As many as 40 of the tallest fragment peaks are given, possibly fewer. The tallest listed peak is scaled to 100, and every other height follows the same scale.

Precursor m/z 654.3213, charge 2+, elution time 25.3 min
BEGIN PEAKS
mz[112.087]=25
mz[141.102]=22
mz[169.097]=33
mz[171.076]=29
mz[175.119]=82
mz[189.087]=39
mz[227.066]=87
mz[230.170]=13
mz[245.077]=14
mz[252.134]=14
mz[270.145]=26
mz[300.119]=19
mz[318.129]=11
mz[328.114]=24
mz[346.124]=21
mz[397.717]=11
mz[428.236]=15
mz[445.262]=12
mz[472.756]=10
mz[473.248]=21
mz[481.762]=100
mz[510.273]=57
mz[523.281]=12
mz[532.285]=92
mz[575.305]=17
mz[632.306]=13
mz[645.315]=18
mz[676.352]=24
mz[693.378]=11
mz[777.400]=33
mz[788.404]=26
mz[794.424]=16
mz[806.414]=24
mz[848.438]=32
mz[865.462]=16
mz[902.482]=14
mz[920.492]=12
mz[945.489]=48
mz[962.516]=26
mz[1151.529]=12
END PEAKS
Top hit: [+42.0106]-SDTPATTFGGRR 0.99
PTMs: acetylation on the N-terminus
Share of listed intensity explained: 77%
Backbone bonds with an ion: 7 of 11
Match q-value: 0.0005
Source protein: Coagulation factor XIII A chain (F13a1, A6J7C8)
Protein's organism: Rattus norvegicus
Neutral mass: 1306.628 Da
Fragment ions: immonium R-NH3 (112.09), int PA-CO (141.10), int PA (169.10), y1 (175.12), b2-H2O (227.07), b2 (245.08), int TPA-H2O (252.13), int TPA (270.15), a3 (318.13), b3-H2O (328.11), b3 (346.12), y7(2+) (397.72), y4-NH3 (428.24), y4 (445.26), y9-H2O(2+) (472.76), y9-NH3(2+) (473.25), y9(2+) (481.76), y10-H2O(2+) (523.28), y10(2+) (532.29), y5-NH3 (575.31), precursor-H2O(2+) (645.32), y6-NH3 (676.35), y6 (693.38), y7-NH3 (777.40), y7 (794.42), y8-NH3 (848.44), y8 (865.46), y9-NH3 (945.49), y9 (962.52)

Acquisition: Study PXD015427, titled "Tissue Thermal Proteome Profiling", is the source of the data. The biological source of the sample is Rattus norvegicus. Digested with trypsin. The instrument in this experiment was Q Exactive; ions were fragmented by HCD.